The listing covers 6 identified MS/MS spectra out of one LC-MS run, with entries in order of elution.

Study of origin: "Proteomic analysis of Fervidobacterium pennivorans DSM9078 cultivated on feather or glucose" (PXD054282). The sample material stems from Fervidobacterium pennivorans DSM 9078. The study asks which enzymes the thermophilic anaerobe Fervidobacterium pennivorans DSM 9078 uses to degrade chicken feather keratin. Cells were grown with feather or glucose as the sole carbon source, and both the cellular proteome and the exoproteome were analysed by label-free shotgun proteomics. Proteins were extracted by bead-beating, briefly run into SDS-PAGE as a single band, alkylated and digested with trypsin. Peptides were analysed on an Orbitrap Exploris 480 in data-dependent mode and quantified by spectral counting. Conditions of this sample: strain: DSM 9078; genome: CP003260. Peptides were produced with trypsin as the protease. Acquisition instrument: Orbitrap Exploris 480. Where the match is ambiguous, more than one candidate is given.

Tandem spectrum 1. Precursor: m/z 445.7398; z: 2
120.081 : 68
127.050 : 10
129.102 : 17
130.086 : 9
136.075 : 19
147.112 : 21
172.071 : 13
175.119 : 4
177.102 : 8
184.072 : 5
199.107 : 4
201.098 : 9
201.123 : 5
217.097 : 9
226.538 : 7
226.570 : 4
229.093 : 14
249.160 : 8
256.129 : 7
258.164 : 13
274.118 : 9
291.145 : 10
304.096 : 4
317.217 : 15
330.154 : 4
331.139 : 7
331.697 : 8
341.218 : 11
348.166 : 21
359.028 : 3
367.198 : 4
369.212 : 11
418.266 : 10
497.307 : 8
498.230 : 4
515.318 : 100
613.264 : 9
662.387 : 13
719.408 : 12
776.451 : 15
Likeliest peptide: GGGGFPTGLK (confidence 99%)
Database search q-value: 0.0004 | Order not shown by the fragments: G8-L9
Annotated peaks: y5 at 515.318; immonium F at 120.081; y1 at 147.112; y1-H2O at 129.102; y3 at 317.217; b4 at 229.093; y6 at 662.387; b3 at 172.071; y5++ at 258.164; y7 at 719.408; internal PTGL at 369.212; y4 at 418.266; y1-NH3 at 130.086; a4 at 201.098; y5-H2O++ at 249.160; y6++ at 331.697; y5-H2O at 497.307; internal PTG at 256.129; internal PT at 199.107

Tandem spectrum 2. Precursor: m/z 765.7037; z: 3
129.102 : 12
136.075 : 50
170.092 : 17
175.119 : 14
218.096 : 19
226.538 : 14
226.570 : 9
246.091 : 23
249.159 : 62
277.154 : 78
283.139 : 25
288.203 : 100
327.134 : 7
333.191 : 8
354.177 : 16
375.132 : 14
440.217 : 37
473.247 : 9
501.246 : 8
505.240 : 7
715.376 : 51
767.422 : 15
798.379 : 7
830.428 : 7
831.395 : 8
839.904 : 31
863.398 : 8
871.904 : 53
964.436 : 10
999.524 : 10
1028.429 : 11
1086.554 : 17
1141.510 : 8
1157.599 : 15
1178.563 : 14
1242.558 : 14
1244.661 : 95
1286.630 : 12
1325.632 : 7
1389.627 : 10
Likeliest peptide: IYYIPGQAFTIDDSKSSSM[+15.9949]R (confidence 90%)
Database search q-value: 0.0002 | Order not shown by the fragments: I1-Y2, P5-A8, S14-M19
Annotated peaks: b2 at 277.154; a2 at 249.159; y16++ at 871.904; immonium Y at 136.075; b3 at 440.217; y16-CH4SO++ at 839.904; internal PGQ at 283.139; internal PGQA at 354.177; y11-CH4SO at 1178.563; y1 at 175.119; y11 at 1242.558; y9 at 1028.429; y12 at 1389.627; y9-CH4SO at 964.436; y10 at 1141.510; y16-NH3++ at 863.398; internal PGQAF at 501.246; y7 at 798.379; y12-CH4SO at 1325.632

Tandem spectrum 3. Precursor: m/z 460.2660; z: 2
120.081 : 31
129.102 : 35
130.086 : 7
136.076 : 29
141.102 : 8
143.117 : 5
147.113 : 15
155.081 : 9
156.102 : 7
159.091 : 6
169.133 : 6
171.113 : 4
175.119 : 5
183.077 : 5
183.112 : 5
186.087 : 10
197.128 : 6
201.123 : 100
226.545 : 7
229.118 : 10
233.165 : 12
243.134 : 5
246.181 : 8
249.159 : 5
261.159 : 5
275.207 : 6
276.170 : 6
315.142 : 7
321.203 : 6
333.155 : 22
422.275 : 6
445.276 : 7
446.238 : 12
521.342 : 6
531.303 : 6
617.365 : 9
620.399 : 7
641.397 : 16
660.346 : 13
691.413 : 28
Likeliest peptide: DIANFLVK (confidence 90%)
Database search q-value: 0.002 | Order not shown by the fragments: D1-I2, A3-L6
Annotated peaks: a2 at 201.123; y1-H2O at 129.102; immonium F at 120.081; y6 at 691.413; internal ANF at 333.155; y1 at 147.113; internal IANF at 446.238; b2 at 229.118; y2 at 246.181; y1-NH3 at 130.086

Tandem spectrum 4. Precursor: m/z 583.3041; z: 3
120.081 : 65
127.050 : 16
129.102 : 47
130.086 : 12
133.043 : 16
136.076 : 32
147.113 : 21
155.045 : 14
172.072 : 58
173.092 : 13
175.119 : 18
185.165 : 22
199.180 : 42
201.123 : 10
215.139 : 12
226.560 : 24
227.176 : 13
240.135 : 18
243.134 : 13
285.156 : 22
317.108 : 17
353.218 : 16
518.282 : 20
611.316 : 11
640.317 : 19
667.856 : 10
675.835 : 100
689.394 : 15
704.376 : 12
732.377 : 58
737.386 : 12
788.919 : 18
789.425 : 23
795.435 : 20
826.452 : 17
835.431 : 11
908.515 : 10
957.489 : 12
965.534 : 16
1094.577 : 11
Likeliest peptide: GNLIADEERYLGLRE (confidence 90%)
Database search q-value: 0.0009 | Order not shown by the fragments: G1-N2, D6-E7, E8-E15
Annotated peaks: y11++ at 675.835; b2 at 172.072; y12++ at 732.377; immonium Y at 136.076; y13++ 13C at 789.425; b3 at 285.156; y8++ at 518.282; y10++ at 640.317; y13++ at 788.919; b2-NH3 at 155.045

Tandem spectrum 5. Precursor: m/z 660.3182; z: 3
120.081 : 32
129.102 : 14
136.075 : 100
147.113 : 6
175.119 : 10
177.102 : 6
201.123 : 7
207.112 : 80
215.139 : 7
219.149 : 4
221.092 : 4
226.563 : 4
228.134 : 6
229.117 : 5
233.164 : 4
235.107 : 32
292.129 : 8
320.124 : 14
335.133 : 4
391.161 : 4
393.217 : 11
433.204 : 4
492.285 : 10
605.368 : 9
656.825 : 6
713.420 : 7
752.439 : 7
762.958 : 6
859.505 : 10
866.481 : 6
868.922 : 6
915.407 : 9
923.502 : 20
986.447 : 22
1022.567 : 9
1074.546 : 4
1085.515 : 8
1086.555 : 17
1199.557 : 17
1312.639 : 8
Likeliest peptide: YAGFDIINVANNHM[+15.9949]LDR (confidence 99%)
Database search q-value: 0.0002 | Order not shown by the fragments: Y1-A2, F4-I6, N11-D16
Annotated peaks: immonium Y at 136.075; a2 at 207.112; b2 at 235.107; immonium F at 120.081; y8 at 986.447; y10 at 1199.557; internal GFD at 320.124; y1 at 175.119; y7 at 915.407; y11 at 1312.639; b3 at 292.129; y9 at 1085.515; internal DI-CO at 201.123; internal IN at 228.134; y11++ at 656.825; internal DI at 229.117; internal AGFD at 391.161; internal GFDI at 433.204
Likely interfering peptide: SFYGNFLVM[+15.9949]VK [z=2] - y1 at 147.113; y3 at 393.217; y4 at 492.285; y5 at 605.368; y6 at 752.439; y7 at 866.481; y8 at 923.502

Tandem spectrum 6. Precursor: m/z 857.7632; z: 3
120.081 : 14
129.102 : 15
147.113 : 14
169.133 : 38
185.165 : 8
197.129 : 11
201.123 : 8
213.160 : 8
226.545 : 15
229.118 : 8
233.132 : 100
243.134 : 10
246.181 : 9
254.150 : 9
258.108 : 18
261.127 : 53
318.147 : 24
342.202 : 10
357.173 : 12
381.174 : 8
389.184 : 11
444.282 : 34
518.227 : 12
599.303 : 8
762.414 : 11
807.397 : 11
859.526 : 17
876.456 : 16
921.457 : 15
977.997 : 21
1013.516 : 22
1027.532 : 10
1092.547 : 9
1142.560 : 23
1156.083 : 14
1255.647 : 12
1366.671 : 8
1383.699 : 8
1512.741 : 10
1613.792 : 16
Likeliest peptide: M[+15.9949]LGAEVIEVTEQIEHNGNFPTVK (confidence 99%)
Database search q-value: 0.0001 | Order not shown by the fragments: M1-L2, E8-V9, G17-F19, P20-T21
Annotated peaks: a2 at 233.132; b2 at 261.127; y4 at 444.282; b3 at 318.147; y10 at 1142.560; y9 at 1013.516; y17++ at 977.997; internal EQ at 258.108; y14 at 1613.792; y8 at 876.456; y1-H2O at 129.102; y16++ at 921.457; y21++ at 1156.083; immonium F at 120.081; y1 at 147.113; b5 at 518.227; y11 at 1255.647; y14++ at 807.397; y7 at 762.414; b4 at 389.184; b2-CH4SO at 197.129; y13 at 1512.741; internal EVI at 342.202; internal IE at 243.134; y18++ at 1027.532; y2 at 246.181; b3-CH4SO at 254.150; internal EV at 229.118; internal VI at 213.160; y12-NH3 at 1366.671; internal VT at 201.123; internal VI-CO at 185.165; y12 at 1383.699